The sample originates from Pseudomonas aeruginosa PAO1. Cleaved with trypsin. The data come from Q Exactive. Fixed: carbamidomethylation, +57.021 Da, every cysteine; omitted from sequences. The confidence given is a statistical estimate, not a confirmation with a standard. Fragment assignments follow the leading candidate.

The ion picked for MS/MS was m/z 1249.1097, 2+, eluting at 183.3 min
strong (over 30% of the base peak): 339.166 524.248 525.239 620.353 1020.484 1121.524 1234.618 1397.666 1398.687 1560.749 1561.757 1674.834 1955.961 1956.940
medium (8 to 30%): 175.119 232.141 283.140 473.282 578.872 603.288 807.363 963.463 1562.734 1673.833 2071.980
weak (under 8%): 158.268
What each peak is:
- y1, 175.12
- y2, 232.14
- y4, 473.28
- y5, 620.35
- y9, 963.46
- y10, 1020.48
- y11, 1121.52
- y12, 1234.62
- y13, 1397.67
- y14, 1560.75
- y15, 1673.83
- y18, 1955.96
- b4-NH3, 339.17
- b6-H2O, 524.25
- b9-NH3, 807.36
- int PNA, 283.14
- y14 isotope, 1561.76
Candidates: {"QGLGADPNALYYITGGGNDFLQGR": "99%"}
Formula: C110H165N31O36 | Calculated mass: 2496.2034 Da | Intensity explained: 70% | Source protein: Esterase EstA (estA, O33407) | Precursor neutral mass: 2496.205 Da | Order not shown by the fragments: Q1-D6, P7-A9, G16-D19, L21-Q22